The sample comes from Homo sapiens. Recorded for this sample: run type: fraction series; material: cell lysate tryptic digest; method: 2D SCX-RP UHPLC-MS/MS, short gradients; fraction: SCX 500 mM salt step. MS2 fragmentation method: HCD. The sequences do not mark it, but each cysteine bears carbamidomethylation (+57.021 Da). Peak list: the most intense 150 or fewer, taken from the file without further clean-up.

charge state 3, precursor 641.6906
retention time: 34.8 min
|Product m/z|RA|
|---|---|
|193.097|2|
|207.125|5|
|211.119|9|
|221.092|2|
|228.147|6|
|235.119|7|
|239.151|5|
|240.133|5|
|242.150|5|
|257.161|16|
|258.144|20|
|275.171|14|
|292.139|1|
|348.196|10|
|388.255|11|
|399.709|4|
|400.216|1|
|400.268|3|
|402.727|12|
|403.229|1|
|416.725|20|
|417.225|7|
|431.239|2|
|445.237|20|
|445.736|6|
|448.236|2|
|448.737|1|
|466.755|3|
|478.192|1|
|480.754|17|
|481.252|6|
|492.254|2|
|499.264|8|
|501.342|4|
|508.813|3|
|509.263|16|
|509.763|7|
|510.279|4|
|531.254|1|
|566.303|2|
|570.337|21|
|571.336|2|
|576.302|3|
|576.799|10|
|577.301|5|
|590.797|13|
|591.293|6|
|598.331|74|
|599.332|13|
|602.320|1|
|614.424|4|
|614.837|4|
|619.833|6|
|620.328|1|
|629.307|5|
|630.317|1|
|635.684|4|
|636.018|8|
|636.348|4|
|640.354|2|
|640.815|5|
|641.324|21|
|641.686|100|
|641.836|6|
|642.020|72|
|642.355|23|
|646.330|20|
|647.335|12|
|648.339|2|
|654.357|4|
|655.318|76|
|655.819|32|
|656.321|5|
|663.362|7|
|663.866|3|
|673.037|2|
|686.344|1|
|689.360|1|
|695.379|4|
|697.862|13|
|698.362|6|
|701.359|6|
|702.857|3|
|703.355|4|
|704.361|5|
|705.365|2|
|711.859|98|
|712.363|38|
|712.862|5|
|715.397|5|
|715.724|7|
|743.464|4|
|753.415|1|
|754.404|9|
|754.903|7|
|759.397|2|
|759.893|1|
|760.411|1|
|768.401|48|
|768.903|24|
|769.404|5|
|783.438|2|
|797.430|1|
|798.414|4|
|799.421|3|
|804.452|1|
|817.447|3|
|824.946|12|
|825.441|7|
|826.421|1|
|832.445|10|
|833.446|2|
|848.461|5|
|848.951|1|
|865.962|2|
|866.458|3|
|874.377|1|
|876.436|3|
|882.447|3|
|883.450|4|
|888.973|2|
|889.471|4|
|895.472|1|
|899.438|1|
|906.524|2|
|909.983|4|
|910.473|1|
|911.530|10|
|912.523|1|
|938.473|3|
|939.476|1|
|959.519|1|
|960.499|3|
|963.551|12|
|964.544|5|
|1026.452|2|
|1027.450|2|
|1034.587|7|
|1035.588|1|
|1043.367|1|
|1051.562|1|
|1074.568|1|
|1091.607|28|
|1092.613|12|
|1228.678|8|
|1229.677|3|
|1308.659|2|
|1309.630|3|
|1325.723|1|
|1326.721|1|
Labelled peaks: 275.171 = y2 +QK | 388.255 = y3 +I | 501.342 = y4 +L | 614.424 = y5 +L | 743.464 = y6 +E | 906.524 = y7 +Y | 963.551 = y8 +G | 1034.587 = y9 +A | 1091.607 = y10 +G | 1228.678 = y11 +H | 614.837 = y11++ | 1325.723 = y12 +P | 663.362 = y12++ | 848.461 = y16++ | 228.147 = b2 +AR | 499.264 = b5 +PSS | 598.331 = b6 +V | 695.379 = b7 +P | 348.196 = b7++ | 832.445 = b8 +H | 416.725 = b8++ | 889.471 = b9 +G | 445.237 = b9++ | 960.499 = b10 +A | 480.754 = b10++ | 509.263 = b11++ +G | 590.797 = b12++ +Y | 1309.630 = b13 +E | 655.318 = b13++ | 711.859 = b14++ +L | 768.401 = b15++ +L | 824.946 = b16++ +I | 888.973 = b17++ +Q | 257.161 = y2-H2O | 258.144 = y2-NH3 | 654.357 = y12-H2O++ | 211.119 = b2-NH3 | 702.857 = b14-H2O++ | 759.397 = b15-H2O++ | 570.337 = a6 | 804.452 = a8 | 635.684 = p-H2O+++ | 636.018 = p-NH3+++ | 641.686 = p+++ | 193.097 = GY-CO internal | 207.125 = PH-CO internal | 221.092 = GY internal | 235.119 = PH internal | 242.150 = IQ internal | 292.139 = PHG internal | 417.225 = b8++ isotope | 445.736 = b9++ isotope | 481.252 = b10++ isotope | 509.763 = b11++ isotope | 571.336 = a6 isotope | 591.293 = b12++ isotope | 599.332 = b6 isotope | 636.348 = p-NH3+++ isotope | 642.020 = p+++ isotope | 642.355 = p+++ 2nd isotope | 655.819 = b13++ isotope | 656.321 = b13++ 2nd isotope | 663.866 = y12++ isotope | 703.355 = b14-H2O++ isotope | 712.363 = b14++ isotope | 712.862 = b14++ 2nd isotope | 759.893 = b15-H2O++ isotope | 768.903 = b15++ isotope | 769.404 = b15++ 2nd isotope | 825.441 = b16++ isotope | 833.446 = b8 isotope | 1035.588 = y9 isotope | 1092.613 = y10 isotope | 1229.677 = y11 isotope | 1326.721 = y12 isotope
First choice: ARPSSVPHGAGYELLIQK (confidence 0.99)
Chemical formula: C86H139N25O25; Mass error: +6.5 ppm; Explained intensity: 78%; Bonds covered: 14 of 17; Precursor neutral mass: 1922.050 Da